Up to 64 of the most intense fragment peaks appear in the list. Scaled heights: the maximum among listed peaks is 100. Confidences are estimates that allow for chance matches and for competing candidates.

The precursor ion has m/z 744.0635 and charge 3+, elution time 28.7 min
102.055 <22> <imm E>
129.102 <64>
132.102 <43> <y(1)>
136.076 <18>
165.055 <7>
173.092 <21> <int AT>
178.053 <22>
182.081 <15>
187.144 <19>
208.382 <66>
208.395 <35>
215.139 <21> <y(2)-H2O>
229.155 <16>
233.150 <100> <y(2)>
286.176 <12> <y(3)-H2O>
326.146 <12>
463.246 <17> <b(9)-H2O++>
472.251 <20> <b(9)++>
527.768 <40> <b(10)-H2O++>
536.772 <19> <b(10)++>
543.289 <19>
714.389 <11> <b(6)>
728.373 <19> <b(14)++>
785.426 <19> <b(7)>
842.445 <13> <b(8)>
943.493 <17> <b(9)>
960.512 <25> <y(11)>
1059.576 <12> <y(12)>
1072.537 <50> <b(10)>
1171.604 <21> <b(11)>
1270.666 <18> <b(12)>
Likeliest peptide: TTRIQNAGTEVVNAKAGAGSATL
Match probability: 0.90
Formula: C92H160N30O34
Monoisotopic mass: 2229.1713 Da
Error: -1.2 ppm
Intensity explained: 64%
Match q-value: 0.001
Order not shown by the fragments: T1-N6, N13-A14, K15-A21

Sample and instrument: Sampled organism(s): Macrostomum lignano. Experimental condition: strain: DV1; material: adhesive footprints. The enzyme used for digestion was chymotrypsin. Fragmentation was carried out by HCD, with Q Exactive as the instrument.